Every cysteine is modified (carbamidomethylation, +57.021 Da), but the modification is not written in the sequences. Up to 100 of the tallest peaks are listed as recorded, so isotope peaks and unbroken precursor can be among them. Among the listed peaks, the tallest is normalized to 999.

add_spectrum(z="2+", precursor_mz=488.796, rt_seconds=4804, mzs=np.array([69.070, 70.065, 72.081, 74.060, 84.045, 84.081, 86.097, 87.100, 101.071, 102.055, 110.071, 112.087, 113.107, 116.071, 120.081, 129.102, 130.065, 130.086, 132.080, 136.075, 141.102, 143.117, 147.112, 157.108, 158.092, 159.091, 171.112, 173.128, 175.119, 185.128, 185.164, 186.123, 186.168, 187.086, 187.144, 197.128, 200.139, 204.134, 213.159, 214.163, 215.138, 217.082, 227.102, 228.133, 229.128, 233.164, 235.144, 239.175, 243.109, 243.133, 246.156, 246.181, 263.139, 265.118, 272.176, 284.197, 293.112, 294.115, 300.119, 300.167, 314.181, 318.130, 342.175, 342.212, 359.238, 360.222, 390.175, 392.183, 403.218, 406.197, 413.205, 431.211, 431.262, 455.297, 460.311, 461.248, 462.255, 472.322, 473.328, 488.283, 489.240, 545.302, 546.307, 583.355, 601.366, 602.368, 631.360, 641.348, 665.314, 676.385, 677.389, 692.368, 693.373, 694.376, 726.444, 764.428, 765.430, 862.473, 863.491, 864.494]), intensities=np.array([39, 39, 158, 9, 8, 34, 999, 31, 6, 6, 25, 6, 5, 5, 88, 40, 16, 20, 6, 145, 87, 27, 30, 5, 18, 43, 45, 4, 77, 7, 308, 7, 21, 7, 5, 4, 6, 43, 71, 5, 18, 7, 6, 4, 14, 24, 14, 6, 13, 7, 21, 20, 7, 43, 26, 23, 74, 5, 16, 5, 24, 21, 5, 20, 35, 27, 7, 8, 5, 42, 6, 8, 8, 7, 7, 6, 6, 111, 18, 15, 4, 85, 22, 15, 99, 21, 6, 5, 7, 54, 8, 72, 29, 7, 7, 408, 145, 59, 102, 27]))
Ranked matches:
1. IVYEILAR (99%)
Elemental formula: C46H77N11O12 | Bond coverage: 7 of 7 | Protein match: Anoctamin (MEDL_32755, A0A8S3SME7) | Organism: Mytilus edulis | Residues whose order the peaks leave open: none
Interpreted peaks: 72.081 V immonium | 84.045 E-H2O immonium | 86.097 L/I immonium | 87.100 L/I immonium+i | 102.055 E immonium | 112.087 R-NH3 immonium | 136.075 Y immonium | 157.108 y1-H2O | 158.092 y1-NH3 | 175.119 y1 | 185.128 LA internal | 185.164 a2 | 186.168 a2+i | 213.159 b2 | 214.163 b2+i | 215.138 EI-CO internal | 229.128 y2-NH3 | 235.144 VY-CO internal | 243.133 EI internal | 246.156 y2 | 263.139 VY internal | 265.118 YE-CO internal | 293.112 YE internal | 294.115 YE internal+i | 342.212 y3-NH3 | 359.238 y3 | 392.183 VYE internal | 406.197 YEI internal | 455.297 y4-NH3 | 472.322 y4 | 473.328 y4+i | 583.355 y5-H2O | 601.366 y5 | 602.368 y5+i | 764.428 y6 | 765.430 y6+i | 863.491 y7 | 864.494 y7+i

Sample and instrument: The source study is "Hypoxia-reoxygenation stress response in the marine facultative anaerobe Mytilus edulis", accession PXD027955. The sample material stems from Mytilus edulis. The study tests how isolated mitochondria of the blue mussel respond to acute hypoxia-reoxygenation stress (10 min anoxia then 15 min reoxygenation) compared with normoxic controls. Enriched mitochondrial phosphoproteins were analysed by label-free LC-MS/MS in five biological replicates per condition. Recorded for this sample: material: digestive gland mitochondria; extract: phosphoprotein enrichment; treatment: hypoxia-reoxygenation (10 min anoxia, 15 min reoxygenation). Digest: trypsin. Note that the instrument was Q Exactive.